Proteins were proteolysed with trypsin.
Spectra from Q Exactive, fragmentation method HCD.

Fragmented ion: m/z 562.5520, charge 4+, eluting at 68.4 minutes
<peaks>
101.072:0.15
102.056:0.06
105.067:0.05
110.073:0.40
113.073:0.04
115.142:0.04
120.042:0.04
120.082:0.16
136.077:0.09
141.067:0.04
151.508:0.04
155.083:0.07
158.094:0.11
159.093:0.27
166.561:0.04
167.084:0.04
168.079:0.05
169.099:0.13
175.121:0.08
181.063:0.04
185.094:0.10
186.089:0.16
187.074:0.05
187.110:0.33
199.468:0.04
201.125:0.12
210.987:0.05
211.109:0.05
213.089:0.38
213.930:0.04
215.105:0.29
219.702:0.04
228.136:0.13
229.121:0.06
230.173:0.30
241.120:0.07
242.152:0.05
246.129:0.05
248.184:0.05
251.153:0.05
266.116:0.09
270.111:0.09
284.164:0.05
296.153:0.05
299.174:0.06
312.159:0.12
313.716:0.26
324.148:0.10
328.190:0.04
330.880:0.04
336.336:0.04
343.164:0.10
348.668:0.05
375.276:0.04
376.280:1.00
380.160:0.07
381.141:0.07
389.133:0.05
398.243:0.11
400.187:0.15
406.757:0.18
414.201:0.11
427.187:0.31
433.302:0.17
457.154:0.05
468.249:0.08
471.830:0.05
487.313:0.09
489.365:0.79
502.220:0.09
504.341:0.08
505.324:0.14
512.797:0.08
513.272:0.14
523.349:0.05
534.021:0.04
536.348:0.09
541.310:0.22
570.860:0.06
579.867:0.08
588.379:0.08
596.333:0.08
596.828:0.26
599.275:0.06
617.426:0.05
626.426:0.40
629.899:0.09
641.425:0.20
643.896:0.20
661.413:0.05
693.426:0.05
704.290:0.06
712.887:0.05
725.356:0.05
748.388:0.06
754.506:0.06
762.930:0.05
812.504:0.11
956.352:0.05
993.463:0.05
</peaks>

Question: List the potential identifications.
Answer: VDINAPDVDVQGPDWHLK(+229.16)
Probability correct: 99%
Close rivals: none close

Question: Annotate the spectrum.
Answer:
| m/z | ion |
|---|---|
| 101.072 | Q immonium |
| 110.073 | H immonium |
| 155.083 | internal GP |
| 158.094 | internal NA-28 |
| 159.093 | W immonium |
| 169.099 | internal AP |
| 185.094 | internal PD-28 |
| 186.089 | internal NA |
| 187.110 | a2 |
| 201.125 | internal DI-28 |
| 213.089 | internal PD |
| 215.105 | b2 |
| 228.136 | internal IN |
| 229.121 | internal DI |
| 230.173 | whole tag |
| 251.153 | internal HL |
| 270.111 | internal GPD |
| 296.153 | internal WH-28 |
| 299.174 | internal INA |
| 312.159 | internal PDV |
| 313.716 | y3(2+) |
| 324.148 | internal WH |
| 328.190 | b3 |
| 343.164 | internal DIN |
| 376.280 | y1 |
| 398.243 | y4-17(2+) |
| 400.187 | internal DVQG |
| 406.757 | y4(2+) |
| 414.201 | internal DINA |
| 427.187 | internal PDVD |
| 489.365 | y2 |
| 512.797 | y6(2+) |
| 513.272 | b5 |
| 541.310 | y7(2+) |
| 596.333 | y8-18(2+) |
| 596.828 | y8-17(2+) |
| 626.426 | y3 |
| 725.356 | b7 |
| 812.504 | y4 |

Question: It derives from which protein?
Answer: AHNAK nucleoprotein (Ahnak, E9Q616, Mus musculus), residues 2478 to 2495.

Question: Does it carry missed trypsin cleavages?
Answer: No missed cleavages.

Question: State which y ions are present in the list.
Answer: y1, y2, y3, y4, y6 and y7.